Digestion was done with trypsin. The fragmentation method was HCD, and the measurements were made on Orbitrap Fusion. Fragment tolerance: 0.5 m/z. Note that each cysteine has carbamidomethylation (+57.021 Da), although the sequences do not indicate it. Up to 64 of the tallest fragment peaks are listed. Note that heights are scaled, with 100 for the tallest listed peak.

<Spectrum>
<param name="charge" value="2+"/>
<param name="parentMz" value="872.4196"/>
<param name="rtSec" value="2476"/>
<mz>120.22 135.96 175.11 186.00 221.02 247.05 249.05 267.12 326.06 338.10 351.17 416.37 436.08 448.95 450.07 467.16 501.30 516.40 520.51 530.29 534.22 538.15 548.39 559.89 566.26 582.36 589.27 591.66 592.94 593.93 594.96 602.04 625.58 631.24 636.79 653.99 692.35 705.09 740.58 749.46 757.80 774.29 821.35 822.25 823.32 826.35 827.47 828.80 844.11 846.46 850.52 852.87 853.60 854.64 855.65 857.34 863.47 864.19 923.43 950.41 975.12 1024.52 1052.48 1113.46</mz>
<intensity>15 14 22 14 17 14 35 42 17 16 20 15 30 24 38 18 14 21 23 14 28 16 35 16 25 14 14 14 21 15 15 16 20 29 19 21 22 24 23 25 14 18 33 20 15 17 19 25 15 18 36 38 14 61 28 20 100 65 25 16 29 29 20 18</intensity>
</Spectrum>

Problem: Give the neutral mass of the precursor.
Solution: The neutral mass is 1742.825 Da, from (m/z − 1.00728) × 2.

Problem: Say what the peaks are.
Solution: 863.47 [prec-H2O²⁺], 548.39 [y5], 821.35 [y8], 1024.52 [a8], 631.24 [b5], 923.43 [b7], 749.46 [y13²⁺], 175.11 [y1], 692.35 [y7], 516.40 [b4], 1052.48 [b8], 822.25 [y8 iso1], 1113.46 [y10], 950.41 [y9], 247.05 [b2], 135.96 [imm(Y)], 530.29 [y5-H2O]

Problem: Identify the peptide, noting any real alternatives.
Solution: FVLRDYEESGSTGQR
ID confidence: 0.99

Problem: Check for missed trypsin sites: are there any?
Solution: The chain stayed uncut after R4, which makes 1.

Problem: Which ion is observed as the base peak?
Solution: The peak at m/z 863.47 belongs to prec-H2O²⁺, i.e. the whole peptide after loss of water.